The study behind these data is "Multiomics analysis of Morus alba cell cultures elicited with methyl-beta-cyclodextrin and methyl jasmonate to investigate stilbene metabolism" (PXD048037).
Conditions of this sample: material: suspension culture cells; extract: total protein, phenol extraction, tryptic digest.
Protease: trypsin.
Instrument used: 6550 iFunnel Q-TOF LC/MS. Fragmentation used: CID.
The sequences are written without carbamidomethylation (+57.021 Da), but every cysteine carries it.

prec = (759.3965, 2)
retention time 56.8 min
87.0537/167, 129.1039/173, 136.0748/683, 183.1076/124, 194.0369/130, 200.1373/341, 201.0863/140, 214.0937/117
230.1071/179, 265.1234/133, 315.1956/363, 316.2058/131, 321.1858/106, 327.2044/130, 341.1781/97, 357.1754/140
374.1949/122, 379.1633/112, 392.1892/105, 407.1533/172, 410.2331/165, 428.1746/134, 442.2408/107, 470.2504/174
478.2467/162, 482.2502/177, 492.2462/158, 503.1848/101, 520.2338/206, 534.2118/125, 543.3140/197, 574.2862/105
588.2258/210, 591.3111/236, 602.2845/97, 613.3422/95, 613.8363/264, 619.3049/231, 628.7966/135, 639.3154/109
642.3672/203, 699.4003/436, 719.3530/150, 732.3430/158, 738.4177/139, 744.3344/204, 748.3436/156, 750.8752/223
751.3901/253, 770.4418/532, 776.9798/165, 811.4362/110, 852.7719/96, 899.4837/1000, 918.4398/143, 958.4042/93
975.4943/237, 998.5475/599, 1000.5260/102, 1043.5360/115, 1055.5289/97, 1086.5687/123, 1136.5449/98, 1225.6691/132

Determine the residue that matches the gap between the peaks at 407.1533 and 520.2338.
They sit 113.0805 apart, and that matches leucine or isoleucine (L/I) (residue mass 113.0841).

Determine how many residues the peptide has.
14 residues long.

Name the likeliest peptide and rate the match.
YENLVEAGVIDPAK
Posterior probability: 0.99

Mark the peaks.
87.0537 imm. N, 136.0748 imm. Y, 200.1373 y2-H2O, 201.0863 internal EA, 265.1234 a2, 357.1754 internal ENL, 379.1633 a3, 407.1533 b3, 492.2462 a4, 520.2338 b4, 543.3140 y5, 591.3111 a5, 602.2845 b5-NH3, 613.3422 y12++, 619.3049 b5, 699.4003 y7, 748.3436 b6, 750.8752 p-NH3++, 770.4418 y8, 899.4837 y9, 975.4943 b9, 998.5475 y10, 1225.6691 y12

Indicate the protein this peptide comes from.
RuBisCO large subunit-binding protein subunit alpha (L484_007494, W9SAI5, Morus notabilis), residues 530 to 543.